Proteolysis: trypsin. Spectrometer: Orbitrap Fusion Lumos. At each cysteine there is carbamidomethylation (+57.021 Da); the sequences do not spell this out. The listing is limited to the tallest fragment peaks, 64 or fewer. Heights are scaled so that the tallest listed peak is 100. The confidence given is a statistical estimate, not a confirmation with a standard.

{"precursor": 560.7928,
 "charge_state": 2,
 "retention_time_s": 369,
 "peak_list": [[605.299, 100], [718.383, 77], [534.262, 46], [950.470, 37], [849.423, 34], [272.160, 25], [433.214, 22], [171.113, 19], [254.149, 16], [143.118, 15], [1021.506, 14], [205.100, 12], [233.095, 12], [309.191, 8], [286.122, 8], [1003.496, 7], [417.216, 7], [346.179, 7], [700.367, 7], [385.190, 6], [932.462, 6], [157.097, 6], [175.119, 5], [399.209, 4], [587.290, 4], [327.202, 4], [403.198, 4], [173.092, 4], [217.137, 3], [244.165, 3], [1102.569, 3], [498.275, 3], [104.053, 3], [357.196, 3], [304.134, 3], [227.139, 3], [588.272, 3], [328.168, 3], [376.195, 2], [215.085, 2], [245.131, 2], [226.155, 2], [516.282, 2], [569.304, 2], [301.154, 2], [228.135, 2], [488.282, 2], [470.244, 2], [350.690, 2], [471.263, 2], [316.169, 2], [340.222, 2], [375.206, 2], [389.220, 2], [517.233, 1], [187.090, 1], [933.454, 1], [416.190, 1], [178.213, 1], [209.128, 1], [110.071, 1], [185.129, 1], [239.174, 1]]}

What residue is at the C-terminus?
That is arginine (R).

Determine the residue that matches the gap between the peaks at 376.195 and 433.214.
gap=57.019; residue=glycine (G); residue mass=57.021

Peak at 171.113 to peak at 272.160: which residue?
With a residue mass of 101.048, threonine (T) matches the gap of 101.047.

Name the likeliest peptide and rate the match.
VATMLATGSNR
Assignment confidence: 0.99
Other candidates: nothing close

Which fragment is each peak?
* 104.05 = imm. M
* 143.12 = a2
* 171.11 = b2
* 173.09 = int(AT)
* 175.12 = y1
* 185.13 = int(LA)
* 205.10 = int(TM-CO)
* 215.09 = int(TM-H2O)
* 217.14 = int(ML-CO)
* 233.10 = int(TM)
* 244.17 = a3
* 245.13 = int(ML)
* 254.15 = b3-H2O
* 272.16 = b3
* 286.12 = int(ATM-H2O)
* 304.13 = int(ATM)
* 316.17 = int(MLA)
* 328.17 = int(TML-H2O)
* 346.18 = int(TML)
* 350.69 = y7-H2O++
* 375.21 = a4
* 376.20 = y3
* 385.19 = b4-H2O
* 403.20 = b4
* 416.19 = y4-NH3
* 417.22 = int(ATML)
* 433.21 = y4
* 498.28 = b5-H2O
* 516.28 = b5
* 517.23 = y5-NH3
* 534.26 = y5
* 569.30 = b6-H2O
* 587.29 = y6-H2O
* 588.27 = y6-NH3
* 605.30 = y6
* 700.37 = y7-H2O
* 718.38 = y7
* 849.42 = y8
* 932.46 = y9-H2O
* 950.47 = y9
* 1003.50 = y10-H2O
* 1021.51 = y10

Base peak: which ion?
The ion at m/z 605.299 is y6, corresponding to the last 6 residues (ATGSNR), charge 1+.

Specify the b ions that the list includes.
b2, b3, b4 and b5.

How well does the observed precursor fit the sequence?
The deviation from the calculated m/z of 560.7926 is +0.4 ppm.

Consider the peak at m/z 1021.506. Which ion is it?
For m/z 1021.506, the assignment is y10: the last 10 residues (ATMLATGSNR), charge 1+.